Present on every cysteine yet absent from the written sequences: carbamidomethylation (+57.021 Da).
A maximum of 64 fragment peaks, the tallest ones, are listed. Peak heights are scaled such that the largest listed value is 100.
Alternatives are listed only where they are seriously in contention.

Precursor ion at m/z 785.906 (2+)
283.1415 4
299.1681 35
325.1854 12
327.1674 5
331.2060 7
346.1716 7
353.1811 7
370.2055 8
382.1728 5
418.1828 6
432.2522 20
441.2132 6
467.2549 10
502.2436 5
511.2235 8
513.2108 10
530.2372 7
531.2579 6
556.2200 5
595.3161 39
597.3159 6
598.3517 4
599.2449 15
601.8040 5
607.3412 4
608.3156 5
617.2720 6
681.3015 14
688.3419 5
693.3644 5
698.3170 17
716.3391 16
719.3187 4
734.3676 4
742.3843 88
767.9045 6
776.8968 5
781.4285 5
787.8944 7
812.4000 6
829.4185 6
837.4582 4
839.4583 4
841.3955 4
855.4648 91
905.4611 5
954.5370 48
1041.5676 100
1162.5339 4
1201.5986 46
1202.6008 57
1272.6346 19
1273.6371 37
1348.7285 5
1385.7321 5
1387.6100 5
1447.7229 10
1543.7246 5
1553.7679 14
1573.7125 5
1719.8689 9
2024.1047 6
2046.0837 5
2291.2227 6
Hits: {"ANLACSVIFYTGVR": "99%"}
Modified residues: only the fixed ones | Molecular formula: C70H111N19O20S | Matched intensity: 70% | Cleavages seen: 10 of 13 | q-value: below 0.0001 | Measured neutral mass: 1569.797 Da | Order not shown by the fragments: A1-N2, G12-R14
Ion assignments: 299.1681: b3+ | 331.2060: y3+ | 353.1811: b4-NH3+ | 370.2055: b4+ | 432.2522: y4+ | 502.2436: a5+ | 513.2108: b5-NH3+ | 530.2372: b5+ | 595.3161: y5+ | 617.2720: b6+ | 688.3419: a7+ | 693.3644: y12++ | 698.3170: b7-H2O+ | 716.3391: b7+ | 742.3843: y6+ | 776.8968: prec-H2O++ | 812.4000: b8-NH3+ | 829.4185: b8+ | 837.4582: y7-H2O+ | 855.4648: y7+ | 954.5370: y8+ | 1041.5676: y9+ | 1201.5986: y10+ | 1202.6008: y10+ isotope | 1272.6346: y11+ | 1385.7321: y12+

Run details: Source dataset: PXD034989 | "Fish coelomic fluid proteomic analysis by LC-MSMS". The study characterises the proteome of rainbow trout coelomic fluid and looks for proteins that explain why salmonid eggs stay viable after ovulation. Coelomic fluid from three salmonid species was compared with ovarian fluid from non-salmonid fishes. Rainbow trout coelomic fluid was also fractionated by gel filtration and anion exchange, and the fractions that preserved egg viability were analysed. Proteins were proteolysed with trypsin. The measurements were made on timsTOF Pro.